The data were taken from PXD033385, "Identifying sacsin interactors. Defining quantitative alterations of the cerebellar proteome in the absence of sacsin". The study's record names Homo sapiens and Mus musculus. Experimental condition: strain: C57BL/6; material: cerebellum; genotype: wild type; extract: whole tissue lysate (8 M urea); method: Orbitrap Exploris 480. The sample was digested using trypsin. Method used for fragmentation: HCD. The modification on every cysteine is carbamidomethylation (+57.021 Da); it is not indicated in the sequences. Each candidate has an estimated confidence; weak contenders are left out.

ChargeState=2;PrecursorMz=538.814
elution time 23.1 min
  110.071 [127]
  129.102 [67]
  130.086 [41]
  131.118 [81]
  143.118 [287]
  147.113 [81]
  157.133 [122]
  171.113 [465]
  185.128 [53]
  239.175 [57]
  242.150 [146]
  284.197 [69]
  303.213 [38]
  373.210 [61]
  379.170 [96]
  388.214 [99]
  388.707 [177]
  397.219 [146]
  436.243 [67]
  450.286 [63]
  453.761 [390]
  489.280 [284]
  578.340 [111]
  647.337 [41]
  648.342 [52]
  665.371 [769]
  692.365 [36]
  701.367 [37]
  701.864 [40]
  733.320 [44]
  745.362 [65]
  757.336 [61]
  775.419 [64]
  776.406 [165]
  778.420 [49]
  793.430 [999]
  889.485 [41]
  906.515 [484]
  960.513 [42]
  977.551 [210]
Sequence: VAIQSQFRK
Probability: 0.99
Bond coverage: 8 of 8
Observed mass: 1075.613 Da
Specificity: one end was not made by the enzyme
Residues the ladder does not order: none
Assignments: y1 at 147.113, y2 at 303.213, y3 at 450.286, y4 at 578.340, y5 at 665.371, y6 at 793.430, y6++ at 397.219, y7 at 906.515, y7++ at 453.761, y8 at 977.551, y8++ at 489.280, b2 at 171.113, b3 at 284.197, y1-H2O at 129.102, y1-NH3 at 130.086, y5-NH3 at 648.342, y6-H2O at 775.419, y6-NH3 at 776.406, y6-H2O++ at 388.214, y6-NH3++ at 388.707, y7-NH3 at 889.485, a2 at 143.118, internal AI-CO at 157.133, internal AI at 185.128, internal IQ at 242.150